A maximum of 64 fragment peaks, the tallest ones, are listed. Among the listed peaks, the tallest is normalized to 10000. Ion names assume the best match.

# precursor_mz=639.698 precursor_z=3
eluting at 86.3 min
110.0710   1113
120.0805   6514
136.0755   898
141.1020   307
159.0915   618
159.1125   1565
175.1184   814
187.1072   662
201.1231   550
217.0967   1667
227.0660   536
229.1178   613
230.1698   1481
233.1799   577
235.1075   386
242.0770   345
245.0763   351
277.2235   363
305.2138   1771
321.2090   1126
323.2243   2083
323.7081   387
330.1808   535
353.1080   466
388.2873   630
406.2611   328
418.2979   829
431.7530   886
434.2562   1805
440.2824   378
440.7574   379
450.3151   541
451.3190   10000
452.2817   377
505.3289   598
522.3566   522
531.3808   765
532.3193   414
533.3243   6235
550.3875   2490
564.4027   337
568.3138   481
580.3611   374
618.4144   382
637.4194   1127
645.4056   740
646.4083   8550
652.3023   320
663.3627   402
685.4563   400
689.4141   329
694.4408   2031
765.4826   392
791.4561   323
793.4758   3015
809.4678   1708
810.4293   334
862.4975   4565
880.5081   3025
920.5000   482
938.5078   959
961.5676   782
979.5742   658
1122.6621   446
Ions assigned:
451.3190	y1
550.3875	y2
637.4194	y3
694.4408	y4
809.4678	y5
938.5078	y6
434.2562	b1
533.3243	b2
646.4083	b3
793.4758	b4
880.5081	b5
979.5742	b6
791.4561	y5-H2O
920.5000	y6-H2O
862.4975	b5-H2O
961.5676	b6-H2O
406.2611	a1
505.3289	a2
618.4144	a3
765.4826	a4
159.1125	internal SV-CO
187.1072	internal SV
201.1231	internal VE-CO
217.0967	internal FS-H2O
227.0660	internal ED-H2O
229.1178	internal VE
235.1075	internal FS
245.0763	internal ED
120.0805	F immonium
305.2138	cleaved tag
Peptide candidates:
  [TMTpro]-EVIFSVEDGSVK[TMTpro] (99%)
Modified residues: a TMTpro tag on the N-terminus and a TMTpro tag on K12
Elemental formula: C74[13C]14H143N15[15N]4O27
Monoisotopic mass: 1916.0752 Da
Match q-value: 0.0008
Protein: Echinoderm microtubule-associated protein-like 2 (EML2, O95834)
Position in protein: 11-22
Species: Homo sapiens
Order not shown by the fragments: none

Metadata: The analysed material came from Homo sapiens. The digesting enzyme was trypsin. MS2 spectra: HCD, acquired on Orbitrap Exploris 480.